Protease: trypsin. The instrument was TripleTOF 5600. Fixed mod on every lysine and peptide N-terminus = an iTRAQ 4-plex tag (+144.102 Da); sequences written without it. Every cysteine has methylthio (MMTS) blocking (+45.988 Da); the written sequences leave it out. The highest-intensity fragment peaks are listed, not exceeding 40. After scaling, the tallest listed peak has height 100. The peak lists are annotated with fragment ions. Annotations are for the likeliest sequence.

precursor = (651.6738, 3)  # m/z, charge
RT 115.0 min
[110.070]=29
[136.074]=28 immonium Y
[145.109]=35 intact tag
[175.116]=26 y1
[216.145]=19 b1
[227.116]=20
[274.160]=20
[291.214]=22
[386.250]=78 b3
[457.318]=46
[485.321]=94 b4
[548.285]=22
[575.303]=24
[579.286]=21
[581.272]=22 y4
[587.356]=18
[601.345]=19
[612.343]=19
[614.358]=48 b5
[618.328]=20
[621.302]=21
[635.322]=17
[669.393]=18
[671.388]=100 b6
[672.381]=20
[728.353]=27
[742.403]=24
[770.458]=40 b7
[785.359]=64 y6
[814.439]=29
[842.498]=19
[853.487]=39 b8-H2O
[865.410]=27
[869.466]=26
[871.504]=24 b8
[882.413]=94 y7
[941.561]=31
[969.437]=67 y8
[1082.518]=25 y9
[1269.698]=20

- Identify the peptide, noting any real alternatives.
  #1 ALGVEGVTISPGFNYER - 99%

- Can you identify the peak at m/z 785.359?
  m/z 785.359 corresponds to y6, i.e. the last 6 residues (GFNYER), charge 1+.

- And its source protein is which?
  Adenosyl-hopene transferase HpnH (hpnH, A0A2W1K0H6), residues 189 to 205.